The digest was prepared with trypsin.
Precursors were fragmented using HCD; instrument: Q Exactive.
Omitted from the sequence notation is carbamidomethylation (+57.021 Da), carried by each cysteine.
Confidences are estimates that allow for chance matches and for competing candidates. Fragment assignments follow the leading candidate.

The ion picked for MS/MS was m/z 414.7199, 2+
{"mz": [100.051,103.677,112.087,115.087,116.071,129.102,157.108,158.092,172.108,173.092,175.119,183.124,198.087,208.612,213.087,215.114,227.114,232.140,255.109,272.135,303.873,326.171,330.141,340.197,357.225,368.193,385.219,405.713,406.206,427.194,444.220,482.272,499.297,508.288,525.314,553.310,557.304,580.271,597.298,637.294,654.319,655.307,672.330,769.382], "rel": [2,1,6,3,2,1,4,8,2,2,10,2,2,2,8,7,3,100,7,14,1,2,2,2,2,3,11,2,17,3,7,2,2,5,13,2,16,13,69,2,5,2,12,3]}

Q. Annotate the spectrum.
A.
232.140 → y2
597.298 → b5
406.206 → prec-NH3 2+
557.304 → y5
272.135 → b2
580.271 → b5-NH3
672.330 → y6
385.219 → b3
175.119 → y1
158.092 → y1-NH3
213.087 → internal PD
255.109 → b2-NH3
444.220 → y4
215.114 → y2-NH3
112.087 → immonium R-NH3
654.319 → b6
157.108 → y1-H2O
427.194 → y4-NH3
368.193 → b3-NH3
357.225 → a3
482.272 → b4
326.171 → internal DLP
405.713 → prec-H2O 2+
655.307 → y6-NH3
637.294 → b6-NH3
330.141 → y3-NH3

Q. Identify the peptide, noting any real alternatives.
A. RDLPDGR, very strong, 99%

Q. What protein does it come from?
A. Titin (TTN, Q8WZ42), residues 24487 to 24493.